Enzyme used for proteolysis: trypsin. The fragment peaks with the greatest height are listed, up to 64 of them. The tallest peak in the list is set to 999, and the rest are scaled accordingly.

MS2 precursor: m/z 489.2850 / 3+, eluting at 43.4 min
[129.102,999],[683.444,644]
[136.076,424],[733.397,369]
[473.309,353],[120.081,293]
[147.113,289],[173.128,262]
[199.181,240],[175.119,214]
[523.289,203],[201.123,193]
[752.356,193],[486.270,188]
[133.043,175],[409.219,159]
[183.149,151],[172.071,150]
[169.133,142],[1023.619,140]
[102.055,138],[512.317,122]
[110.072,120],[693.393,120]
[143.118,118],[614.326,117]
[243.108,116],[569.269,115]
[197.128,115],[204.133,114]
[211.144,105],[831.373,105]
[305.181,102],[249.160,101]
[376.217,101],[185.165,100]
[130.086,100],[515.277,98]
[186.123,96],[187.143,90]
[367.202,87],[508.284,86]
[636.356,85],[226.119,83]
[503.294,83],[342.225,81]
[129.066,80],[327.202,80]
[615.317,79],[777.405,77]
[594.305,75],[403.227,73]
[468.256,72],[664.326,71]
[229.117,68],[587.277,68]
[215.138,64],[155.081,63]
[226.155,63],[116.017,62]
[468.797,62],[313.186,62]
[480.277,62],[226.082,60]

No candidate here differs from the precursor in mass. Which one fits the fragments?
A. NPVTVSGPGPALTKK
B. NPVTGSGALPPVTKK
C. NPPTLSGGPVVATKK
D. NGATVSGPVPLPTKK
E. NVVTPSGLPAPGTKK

D (NGATVSGPVPLPTKK).

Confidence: confident
Ion assignments: 129.102 -> y1-H2O | 683.444 -> y6 | 473.309 -> y4 | 147.113 -> y1 | 172.071 -> b2 | 1023.619 -> y10 | 512.317 -> y10++ | 243.108 -> b3 | 569.269 -> b7-H2O | 130.086 -> y1-NH3 | 342.225 -> y6++ | 327.202 -> PTK internal | 587.277 -> b7 | 468.797 -> y9++ | 226.082 -> b3-NH3